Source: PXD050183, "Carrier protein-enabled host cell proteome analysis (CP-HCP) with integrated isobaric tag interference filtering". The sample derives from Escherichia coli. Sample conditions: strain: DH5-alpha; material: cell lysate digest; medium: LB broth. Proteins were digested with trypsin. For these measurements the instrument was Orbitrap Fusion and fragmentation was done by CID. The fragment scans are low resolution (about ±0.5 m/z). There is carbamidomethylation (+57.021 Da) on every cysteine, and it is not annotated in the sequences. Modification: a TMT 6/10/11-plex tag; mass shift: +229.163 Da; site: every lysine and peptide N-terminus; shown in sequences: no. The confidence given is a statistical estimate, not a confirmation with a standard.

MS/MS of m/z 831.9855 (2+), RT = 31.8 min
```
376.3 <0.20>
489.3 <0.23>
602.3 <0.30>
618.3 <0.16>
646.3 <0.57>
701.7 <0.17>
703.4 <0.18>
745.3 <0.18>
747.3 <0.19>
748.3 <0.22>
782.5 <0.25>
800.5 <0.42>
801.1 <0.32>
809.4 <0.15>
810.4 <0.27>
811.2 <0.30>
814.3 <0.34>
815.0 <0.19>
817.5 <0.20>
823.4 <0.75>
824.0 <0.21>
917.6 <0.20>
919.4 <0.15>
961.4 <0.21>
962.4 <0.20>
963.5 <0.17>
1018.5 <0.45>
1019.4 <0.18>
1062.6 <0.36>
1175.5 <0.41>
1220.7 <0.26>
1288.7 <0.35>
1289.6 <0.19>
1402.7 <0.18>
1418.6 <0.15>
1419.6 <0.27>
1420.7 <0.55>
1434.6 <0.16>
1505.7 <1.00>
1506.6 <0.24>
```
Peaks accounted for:
376.3 y1
602.3 y3
701.7 y4
618.3 b4
747.3 b5
1288.7 y10-17
489.3 b3 or y2
823.4 prec-18(2+)
1289.6 y10-17 M+1
Likeliest peptide: GAMEESGAVLIK
ID confidence: firm, 99%
Modified residues: only the fixed ones | Elemental formula: C67[13C]8H129N15[15N]2O22S | Precursor error: +8.2 ppm | Bonds covered: 5 of 11 | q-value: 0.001 | Protein: Mannitol-1-phosphate 5-dehydrogenase (mtlD, Q8XDG9) | Location: 250-261 | Order not shown by the fragments: G1-E4, S6-A8